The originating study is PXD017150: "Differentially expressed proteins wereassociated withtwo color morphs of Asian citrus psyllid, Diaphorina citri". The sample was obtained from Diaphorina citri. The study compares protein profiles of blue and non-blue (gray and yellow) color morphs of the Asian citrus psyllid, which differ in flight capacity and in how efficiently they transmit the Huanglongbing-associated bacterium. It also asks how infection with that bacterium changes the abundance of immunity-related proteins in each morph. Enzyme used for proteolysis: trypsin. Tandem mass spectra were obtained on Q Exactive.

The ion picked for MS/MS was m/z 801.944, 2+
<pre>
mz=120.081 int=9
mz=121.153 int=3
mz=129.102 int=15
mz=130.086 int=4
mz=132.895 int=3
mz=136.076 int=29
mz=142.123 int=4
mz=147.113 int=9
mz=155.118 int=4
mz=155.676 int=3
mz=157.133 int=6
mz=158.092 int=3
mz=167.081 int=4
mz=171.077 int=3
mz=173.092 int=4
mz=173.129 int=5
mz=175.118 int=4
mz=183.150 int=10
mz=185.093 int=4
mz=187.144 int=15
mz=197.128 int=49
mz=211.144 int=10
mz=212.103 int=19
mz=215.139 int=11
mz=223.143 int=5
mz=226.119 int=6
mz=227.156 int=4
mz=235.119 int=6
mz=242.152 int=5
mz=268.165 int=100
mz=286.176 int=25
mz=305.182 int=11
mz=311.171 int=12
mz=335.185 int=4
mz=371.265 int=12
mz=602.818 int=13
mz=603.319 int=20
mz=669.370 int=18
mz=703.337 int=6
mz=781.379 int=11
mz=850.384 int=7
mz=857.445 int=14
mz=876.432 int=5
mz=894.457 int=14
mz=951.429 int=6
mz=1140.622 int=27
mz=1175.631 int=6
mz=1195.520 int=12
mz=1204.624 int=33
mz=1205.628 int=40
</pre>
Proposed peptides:
#1 LTALPNVLDM[+15.9949]TLTGK, 0.99
PTMs: oxidation on M10; Molecular formula: C70H123N17O23S; Calculated monoisotopic mass: 1601.8698 Da; Intensity explained: 66%; Bonds covered: 7 of 14; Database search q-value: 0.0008; Residues whose order the peaks leave open: L1-T2, P5-V7, D9-L12, T13-G14
Ions assigned: 129.102 [y1-H2O], 130.086 [y1-NH3], 147.113 [y1], 173.092 [int(TA)], 183.150 [int(LP-CO)], 187.144 [a2], 197.128 [b2-H2O], 211.144 [int(LP)], 212.103 [int(PN)], 215.139 [b2], 268.165 [b3-H2O], 286.176 [b3], 305.182 [y3], 311.171 [int(PNV)], 602.818 [y11^2], 781.379 [y7], 894.457 [y8], 1140.622 [y11-CH4SO], 1204.624 [y11], 1205.628 [y11+i]